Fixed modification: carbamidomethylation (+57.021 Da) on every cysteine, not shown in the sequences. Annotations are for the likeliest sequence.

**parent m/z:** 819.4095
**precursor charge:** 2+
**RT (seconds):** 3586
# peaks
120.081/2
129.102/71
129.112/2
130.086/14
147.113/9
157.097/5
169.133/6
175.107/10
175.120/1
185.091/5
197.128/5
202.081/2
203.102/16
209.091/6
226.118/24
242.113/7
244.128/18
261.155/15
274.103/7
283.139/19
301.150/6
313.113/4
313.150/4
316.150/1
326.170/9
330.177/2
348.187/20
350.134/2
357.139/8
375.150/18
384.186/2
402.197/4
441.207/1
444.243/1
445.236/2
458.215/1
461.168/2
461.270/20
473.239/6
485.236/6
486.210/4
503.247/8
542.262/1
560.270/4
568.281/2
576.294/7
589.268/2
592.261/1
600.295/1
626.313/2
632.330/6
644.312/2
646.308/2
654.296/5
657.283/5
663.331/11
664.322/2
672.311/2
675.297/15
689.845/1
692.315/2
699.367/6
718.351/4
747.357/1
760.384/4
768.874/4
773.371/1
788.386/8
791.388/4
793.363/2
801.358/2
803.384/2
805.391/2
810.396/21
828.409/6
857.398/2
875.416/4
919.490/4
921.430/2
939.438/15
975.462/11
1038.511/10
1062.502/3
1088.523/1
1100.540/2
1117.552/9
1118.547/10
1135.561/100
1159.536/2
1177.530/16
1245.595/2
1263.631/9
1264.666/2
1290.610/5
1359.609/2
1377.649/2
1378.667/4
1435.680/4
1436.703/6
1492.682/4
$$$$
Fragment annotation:
1135.56 → y10
129.10 → y1-H2O
810.40 → y7
461.27 → y4
348.19 → y3
375.15 → b4
244.13 → y2-NH3
203.10 → b2
1177.53 → b11
261.16 → y2
939.44 → y8
675.30 → internal PVEFSD
130.09 → y1-NH3
663.33 → y6
975.46 → b9
1118.55 → y10-NH3
175.11 → a2
1038.51 → y9
326.17 → internal PVE
1117.55 → y10-H2O
147.11 → y1
503.25 → b5
357.14 → b4-H2O
242.11 → b3-H2O
576.29 → y5
274.10 → internal TGD
632.33 → y11²⁺
699.37 → b7
301.15 → internal GDK
828.41 → b8
473.24 → internal PVEF
169.13 → internal PV-CO
485.24 → b5-H2O
197.13 → internal PV
185.09 → b2-H2O
1290.61 → b12
1435.68 → y13
718.35 → y13²⁺
768.87 → y14²⁺
486.21 → b5-NH3
560.27 → internal PVEFS
1378.67 → y12
402.20 → internal TGDK
1062.50 → b10
1377.65 → b13
921.43 → y8-H2O
793.36 → y7-NH3
1159.54 → b11-H2O
589.27 → b11²⁺
120.08 → Imm-F
330.18 → y3-H2O
202.08 → internal SN
350.13 → internal FSD
568.28 → y10²⁺
646.31 → y6-NH3
689.85 → y12²⁺
600.30 → b6
444.24 → y4-NH3
316.15 → internal SDL
Proposed sequence: TTGDKPVEFSDLSNK, probability 0.90
Mods: none
Error: +6.1 ppm
Bonds covered: 14 of 14
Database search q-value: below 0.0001
Protein match: Tyrosine-protein kinase (MEDL_6393, A0A8S3Q462)
Residues whose order the peaks leave open: none

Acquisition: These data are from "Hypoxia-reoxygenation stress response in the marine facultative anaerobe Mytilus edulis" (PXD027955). The sample analysed here came from Mytilus edulis. The digest was prepared with trypsin. The peptides were measured on Q Exactive.